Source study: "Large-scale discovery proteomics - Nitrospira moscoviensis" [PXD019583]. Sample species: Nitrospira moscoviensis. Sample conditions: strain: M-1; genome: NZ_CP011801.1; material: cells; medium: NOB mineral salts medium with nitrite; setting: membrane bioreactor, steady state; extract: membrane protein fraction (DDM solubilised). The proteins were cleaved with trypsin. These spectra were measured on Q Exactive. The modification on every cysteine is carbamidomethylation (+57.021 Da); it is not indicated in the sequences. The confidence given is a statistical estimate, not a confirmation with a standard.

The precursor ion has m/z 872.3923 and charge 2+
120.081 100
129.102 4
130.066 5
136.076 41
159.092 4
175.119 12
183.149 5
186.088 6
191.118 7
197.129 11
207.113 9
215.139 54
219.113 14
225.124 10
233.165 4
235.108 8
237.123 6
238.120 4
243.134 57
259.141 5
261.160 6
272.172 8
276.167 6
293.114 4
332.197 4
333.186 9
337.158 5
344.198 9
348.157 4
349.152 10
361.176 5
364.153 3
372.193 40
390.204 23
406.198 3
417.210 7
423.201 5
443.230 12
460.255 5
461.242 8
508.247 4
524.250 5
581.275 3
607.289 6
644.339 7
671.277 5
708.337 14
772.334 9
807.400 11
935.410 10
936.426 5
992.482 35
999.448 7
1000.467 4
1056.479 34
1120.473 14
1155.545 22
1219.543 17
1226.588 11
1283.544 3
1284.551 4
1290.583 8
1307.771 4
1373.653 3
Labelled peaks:
| m/z | ion |
|---|---|
| 120.08 | imm(F) |
| 136.08 | imm(Y) |
| 175.12 | y1 |
| 186.09 | int. GQ |
| 191.12 | int. FA-CO |
| 207.11 | int. AY-CO |
| 215.14 | a2 |
| 219.11 | int. FA |
| 225.12 | b2-H2O |
| 233.17 | int. LF-CO |
| 235.11 | int. AY |
| 243.13 | b2 |
| 259.14 | y2-NH3 |
| 261.16 | int. LF |
| 276.17 | y2 |
| 332.20 | int. LFA |
| 349.15 | int. YGQ |
| 372.19 | b3-H2O |
| 390.20 | b3 |
| 423.20 | y3 |
| 443.23 | b4-H2O |
| 460.26 | y4-CH4SO |
| 461.24 | b4 |
| 524.25 | y4 |
| 607.29 | y5-CH4SO |
| 671.28 | y5 |
| 708.34 | y6-CH4SO |
| 772.33 | y6 |
| 935.41 | y7 |
| 1056.48 | b9-NH3 |
| 1120.47 | y9 |
| 1219.54 | y10-CH4SO |
| 1283.54 | y10 |
| 1284.55 | y10 13C |
| 1290.58 | y11-CH4SO |
Peptide call: ELFAYGQYTM(ox)TM(ox)TR
Certainty: 99%
Chemical formula: C76H114N18O25S2
Calculated mass: 1742.7644 Da
Mass error: +3.2 ppm
Intensity explained: 73%
Bonds covered: 11 of 13
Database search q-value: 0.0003
Source protein: Putative Vitamin B12 transporter BtuB (NITMOv2_1830, A0A0K2GBC1)
Position in protein: 551-564
Protein's organism: Nitrospira moscoviensis